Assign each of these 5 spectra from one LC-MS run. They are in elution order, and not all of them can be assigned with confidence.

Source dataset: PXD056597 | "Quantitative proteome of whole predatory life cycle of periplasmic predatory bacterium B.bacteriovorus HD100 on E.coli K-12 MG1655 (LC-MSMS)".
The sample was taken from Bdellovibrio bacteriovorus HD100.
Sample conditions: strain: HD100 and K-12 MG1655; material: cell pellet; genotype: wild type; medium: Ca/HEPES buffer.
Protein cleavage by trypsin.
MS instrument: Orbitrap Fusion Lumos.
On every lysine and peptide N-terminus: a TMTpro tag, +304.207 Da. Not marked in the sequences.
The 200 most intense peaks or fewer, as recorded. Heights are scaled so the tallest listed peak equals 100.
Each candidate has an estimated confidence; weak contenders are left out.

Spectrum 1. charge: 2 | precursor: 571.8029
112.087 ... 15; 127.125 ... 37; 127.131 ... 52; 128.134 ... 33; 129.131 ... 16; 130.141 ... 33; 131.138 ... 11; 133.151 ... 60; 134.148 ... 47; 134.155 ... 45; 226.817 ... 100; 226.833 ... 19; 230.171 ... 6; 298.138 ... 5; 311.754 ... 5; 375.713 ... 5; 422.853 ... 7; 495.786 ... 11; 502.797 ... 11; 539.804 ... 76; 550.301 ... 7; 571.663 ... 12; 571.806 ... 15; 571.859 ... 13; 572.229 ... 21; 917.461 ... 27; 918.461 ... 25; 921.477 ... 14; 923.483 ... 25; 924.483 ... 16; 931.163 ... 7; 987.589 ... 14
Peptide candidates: unassigned

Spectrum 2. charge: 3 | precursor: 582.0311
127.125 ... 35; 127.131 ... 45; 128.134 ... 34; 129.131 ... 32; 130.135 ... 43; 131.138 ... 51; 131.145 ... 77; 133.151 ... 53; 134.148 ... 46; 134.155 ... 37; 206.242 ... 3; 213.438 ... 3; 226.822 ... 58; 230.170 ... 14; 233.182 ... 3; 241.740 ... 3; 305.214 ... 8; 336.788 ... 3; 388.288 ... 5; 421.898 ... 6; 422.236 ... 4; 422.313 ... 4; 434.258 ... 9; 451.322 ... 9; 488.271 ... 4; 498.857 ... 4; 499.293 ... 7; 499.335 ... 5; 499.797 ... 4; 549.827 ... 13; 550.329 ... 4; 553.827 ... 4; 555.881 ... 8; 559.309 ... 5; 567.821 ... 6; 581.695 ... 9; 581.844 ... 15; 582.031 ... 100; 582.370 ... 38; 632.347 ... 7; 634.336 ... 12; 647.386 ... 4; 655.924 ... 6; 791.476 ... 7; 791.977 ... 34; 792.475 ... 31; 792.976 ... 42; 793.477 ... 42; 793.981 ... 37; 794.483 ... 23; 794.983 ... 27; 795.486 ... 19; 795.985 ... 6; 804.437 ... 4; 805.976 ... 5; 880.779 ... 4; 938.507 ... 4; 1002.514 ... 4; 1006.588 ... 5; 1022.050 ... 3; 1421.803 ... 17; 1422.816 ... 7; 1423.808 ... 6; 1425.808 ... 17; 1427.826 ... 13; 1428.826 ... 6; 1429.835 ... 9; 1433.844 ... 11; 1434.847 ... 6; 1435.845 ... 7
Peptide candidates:
- EAEIGGKK, 85%
Modified residues: only the fixed ones | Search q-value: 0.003 | Species: Bdellovibrio bacteriovorus | Order taken from the database: A2-E3, G6-K7
Peaks accounted for:
582.031	prec³⁺
131.145	reporter ion
133.151	reporter ion
131.138	reporter ion
134.148	reporter ion
127.131	reporter ion
130.135	reporter ion
582.370	prec³⁺ M+1
134.155	reporter ion
127.125	reporter ion
128.134	reporter ion
129.131	reporter ion
634.336	b3
451.322	y1
434.258	b1
305.214	whole tag
555.881	y5²⁺
655.924	y7²⁺
499.335	y4²⁺
647.386	b7²⁺
804.437	b5

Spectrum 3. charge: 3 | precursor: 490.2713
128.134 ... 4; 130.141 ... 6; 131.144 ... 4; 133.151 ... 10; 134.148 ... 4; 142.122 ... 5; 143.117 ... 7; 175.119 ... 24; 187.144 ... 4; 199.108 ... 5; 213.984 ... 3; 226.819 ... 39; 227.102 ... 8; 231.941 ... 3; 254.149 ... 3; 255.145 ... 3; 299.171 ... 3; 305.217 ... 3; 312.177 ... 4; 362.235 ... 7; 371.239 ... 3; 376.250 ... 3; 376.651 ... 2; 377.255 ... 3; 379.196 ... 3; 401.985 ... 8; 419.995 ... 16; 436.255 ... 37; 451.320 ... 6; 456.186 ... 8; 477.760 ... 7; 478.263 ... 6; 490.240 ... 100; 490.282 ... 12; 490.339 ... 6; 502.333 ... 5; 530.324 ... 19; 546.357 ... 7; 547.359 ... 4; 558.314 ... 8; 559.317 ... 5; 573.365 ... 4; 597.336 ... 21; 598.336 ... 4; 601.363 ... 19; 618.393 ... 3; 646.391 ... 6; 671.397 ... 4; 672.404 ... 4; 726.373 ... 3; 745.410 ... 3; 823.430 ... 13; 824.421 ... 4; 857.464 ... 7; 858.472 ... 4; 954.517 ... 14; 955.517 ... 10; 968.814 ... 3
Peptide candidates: unknown

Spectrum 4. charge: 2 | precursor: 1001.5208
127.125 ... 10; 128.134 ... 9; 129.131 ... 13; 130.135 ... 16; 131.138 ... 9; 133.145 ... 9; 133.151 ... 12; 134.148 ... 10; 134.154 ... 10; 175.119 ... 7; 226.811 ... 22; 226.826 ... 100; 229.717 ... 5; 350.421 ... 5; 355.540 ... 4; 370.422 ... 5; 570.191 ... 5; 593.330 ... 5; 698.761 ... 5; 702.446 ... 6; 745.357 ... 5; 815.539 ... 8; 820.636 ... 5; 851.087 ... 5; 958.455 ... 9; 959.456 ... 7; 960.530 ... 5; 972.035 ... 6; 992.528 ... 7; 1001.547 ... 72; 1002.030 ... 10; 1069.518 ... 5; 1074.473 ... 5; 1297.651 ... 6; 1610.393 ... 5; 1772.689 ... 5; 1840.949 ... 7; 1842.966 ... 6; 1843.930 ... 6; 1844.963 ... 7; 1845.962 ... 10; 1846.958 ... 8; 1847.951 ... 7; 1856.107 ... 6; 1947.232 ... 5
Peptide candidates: no reliable match

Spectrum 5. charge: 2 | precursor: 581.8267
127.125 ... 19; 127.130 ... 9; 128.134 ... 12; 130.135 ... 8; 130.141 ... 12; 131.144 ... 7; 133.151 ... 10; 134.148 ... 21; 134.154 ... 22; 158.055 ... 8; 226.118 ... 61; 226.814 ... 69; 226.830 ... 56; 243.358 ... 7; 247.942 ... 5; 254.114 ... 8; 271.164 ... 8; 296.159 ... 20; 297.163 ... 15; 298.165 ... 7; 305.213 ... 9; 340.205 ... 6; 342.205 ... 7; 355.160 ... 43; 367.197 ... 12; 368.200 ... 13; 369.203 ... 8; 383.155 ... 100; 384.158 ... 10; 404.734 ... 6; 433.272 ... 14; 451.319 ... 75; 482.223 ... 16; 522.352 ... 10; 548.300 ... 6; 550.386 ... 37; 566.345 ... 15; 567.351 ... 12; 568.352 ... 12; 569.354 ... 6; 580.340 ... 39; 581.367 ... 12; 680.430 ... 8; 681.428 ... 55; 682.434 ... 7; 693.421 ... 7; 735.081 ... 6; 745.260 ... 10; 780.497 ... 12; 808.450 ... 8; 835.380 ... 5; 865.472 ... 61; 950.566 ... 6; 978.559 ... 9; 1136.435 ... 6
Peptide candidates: not identified